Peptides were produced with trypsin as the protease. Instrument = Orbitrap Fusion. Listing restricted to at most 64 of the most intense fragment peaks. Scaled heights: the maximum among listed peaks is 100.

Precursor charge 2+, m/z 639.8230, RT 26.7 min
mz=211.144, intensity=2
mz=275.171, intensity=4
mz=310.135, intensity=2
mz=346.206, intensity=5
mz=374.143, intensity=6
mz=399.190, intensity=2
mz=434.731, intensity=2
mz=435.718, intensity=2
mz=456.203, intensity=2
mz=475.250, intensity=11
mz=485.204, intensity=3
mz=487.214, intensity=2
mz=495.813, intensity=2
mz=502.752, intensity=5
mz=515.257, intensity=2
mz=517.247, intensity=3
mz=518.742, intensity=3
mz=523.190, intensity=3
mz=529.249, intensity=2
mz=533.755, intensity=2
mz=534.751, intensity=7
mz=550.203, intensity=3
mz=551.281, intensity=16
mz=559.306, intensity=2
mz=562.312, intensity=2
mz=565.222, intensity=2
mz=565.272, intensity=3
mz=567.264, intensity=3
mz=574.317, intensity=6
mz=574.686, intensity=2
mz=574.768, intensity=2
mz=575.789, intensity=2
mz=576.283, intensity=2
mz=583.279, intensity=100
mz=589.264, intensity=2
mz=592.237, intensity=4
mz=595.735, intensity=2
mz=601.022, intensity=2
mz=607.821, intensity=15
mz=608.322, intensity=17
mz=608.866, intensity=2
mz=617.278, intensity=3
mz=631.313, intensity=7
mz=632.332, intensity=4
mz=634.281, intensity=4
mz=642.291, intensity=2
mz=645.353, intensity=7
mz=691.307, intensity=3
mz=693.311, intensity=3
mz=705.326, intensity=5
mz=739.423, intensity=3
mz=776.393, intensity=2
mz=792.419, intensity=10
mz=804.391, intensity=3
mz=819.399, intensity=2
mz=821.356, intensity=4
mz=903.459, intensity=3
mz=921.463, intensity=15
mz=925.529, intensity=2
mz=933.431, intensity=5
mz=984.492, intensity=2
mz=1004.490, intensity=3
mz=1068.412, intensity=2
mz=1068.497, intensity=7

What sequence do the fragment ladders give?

The precursor m/z of 639.8230 at charge 2+ translates to a neutral mass of 1277.631 Da.

The y ladder begins at 19.018 (water plus a proton) and is read from the C-terminus:
y2 275.171: +256.153 = possibly K + Q
y3 346.206: +71.035 = A
y4 475.250: +129.044 = E
y5 574.317: +99.067 = V
y6 645.353: +71.036 = A
y7 792.419: +147.066 = F
y8 921.463: +129.044 = E
y9 1068.497: +147.034 = M(+15.99)
Taking the last y ion from MH+ leaves 210.14 = possibly L/I + P

With a proton (1.007) as the starting point, the b ladder from the N-terminus reads:
b2 211.144: +210.137 = possibly L/I + P
b4 487.214: +276.070 = possibly E + M(+15.99)
b5 634.281: +147.067 = F
b6 705.326: +71.045 = A
b7 804.391: +99.065 = V
b8 933.431: +129.040 = E
MH+ minus water minus the last b ion: 327.20 = an unassigned stretch

Partial sequence: [210.137 Da]M[+15.9949]EFAVEA[256.153 Da].

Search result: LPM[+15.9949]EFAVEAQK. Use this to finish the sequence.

- LP: calculated 210.137, observed 210.137
- QK: calculated 256.154, observed 256.153
Its calculated mass is 1277.633 Da, and the precursor gives 1277.631.

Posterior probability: 99%
Peaks accounted for:
275.171 y2+
346.206 y3+
475.250 y4+
574.317 y5+
645.353 y6+
792.419 y7+
921.463 y8+
1068.497 y9+
534.751 y9++
583.279 y10++
211.144 b2+
487.214 b4+
634.281 b5+
705.326 b6+
804.391 b7+
933.431 b8+
903.459 y8-H2O+
502.752 y9-CH4SO++
551.281 y10-CH4SO++
574.768 y10-NH3++
776.393 a7+
607.821 precursor-CH4SO++
631.313 precursor-NH3++
592.237 int(PM[+15.9949]EFA)
691.307 int(PM[+15.9949]EFAV)
608.322 precursor-CH4SO++ isotope